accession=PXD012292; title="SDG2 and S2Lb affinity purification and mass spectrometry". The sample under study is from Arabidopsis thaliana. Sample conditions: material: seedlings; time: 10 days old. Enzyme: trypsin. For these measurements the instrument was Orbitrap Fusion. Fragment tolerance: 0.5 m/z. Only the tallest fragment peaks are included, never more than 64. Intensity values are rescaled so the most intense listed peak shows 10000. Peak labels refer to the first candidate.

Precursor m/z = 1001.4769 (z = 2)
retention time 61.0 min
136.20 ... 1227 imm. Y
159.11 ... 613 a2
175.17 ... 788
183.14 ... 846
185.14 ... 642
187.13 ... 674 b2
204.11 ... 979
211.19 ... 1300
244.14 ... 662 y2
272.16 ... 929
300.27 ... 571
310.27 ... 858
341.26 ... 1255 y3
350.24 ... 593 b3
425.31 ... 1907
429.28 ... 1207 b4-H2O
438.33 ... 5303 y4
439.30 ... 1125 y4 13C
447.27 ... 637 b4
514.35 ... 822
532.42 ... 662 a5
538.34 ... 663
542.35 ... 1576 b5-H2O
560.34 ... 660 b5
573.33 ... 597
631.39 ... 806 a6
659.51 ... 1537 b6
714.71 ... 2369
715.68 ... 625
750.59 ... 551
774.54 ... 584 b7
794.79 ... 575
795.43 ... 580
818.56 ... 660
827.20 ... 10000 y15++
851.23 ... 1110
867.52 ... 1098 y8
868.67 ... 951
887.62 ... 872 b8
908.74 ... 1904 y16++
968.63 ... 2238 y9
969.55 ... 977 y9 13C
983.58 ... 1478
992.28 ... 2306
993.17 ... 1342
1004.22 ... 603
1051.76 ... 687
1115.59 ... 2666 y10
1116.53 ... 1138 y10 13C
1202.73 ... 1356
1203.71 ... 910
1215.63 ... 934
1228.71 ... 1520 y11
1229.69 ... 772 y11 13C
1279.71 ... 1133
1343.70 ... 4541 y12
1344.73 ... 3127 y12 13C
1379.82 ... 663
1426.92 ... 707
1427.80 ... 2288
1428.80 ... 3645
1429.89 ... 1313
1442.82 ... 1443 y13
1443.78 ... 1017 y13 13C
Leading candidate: EGYPLVDIM[Oxidation]TGENEPPPK
Confidence: very strong
Competing matches: none close
Backbone bonds with an ion: 12 of 17
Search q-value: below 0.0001
Measured neutral mass: 2000.939 Da
Order not shown by the fragments: E1-G2, G11-E14, P17-K18